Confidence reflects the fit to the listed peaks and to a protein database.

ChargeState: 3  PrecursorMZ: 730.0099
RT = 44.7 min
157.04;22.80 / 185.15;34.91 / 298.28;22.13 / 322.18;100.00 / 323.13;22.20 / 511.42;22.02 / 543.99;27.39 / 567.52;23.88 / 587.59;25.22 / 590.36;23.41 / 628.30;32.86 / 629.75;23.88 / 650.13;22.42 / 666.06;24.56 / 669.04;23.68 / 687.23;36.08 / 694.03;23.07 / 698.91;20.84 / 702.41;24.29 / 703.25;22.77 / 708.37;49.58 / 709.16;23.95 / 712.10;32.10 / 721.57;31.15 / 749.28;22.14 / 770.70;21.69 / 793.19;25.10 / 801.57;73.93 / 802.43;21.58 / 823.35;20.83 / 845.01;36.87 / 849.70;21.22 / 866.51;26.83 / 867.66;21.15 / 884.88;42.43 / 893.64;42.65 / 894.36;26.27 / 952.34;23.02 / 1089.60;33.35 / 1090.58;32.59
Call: LSTTPSPTNSLHEDGVDDFR
Posterior probability: 0.90
Bond coverage: 10 of 19; Source protein: TOX high mobility group box family member 4 (Tox4, Q8BU11); Position in protein: 173-192
Fragment assignments: 157.04 y1-H2O, 322.18 y2, 587.59 b6, 629.75 y17 3+, 702.41 y12 2+, 708.37 y6, 801.57 y14 2+, 823.35 y7, 845.01 y15 2+, 893.64 y16 2+, 952.34 y8, 1089.60 y9

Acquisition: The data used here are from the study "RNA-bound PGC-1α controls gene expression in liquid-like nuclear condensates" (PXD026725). The sample was sourced from Mus musculus. The proteins had been digested by trypsin. The fragment scans are low resolution (about ±0.5 m/z).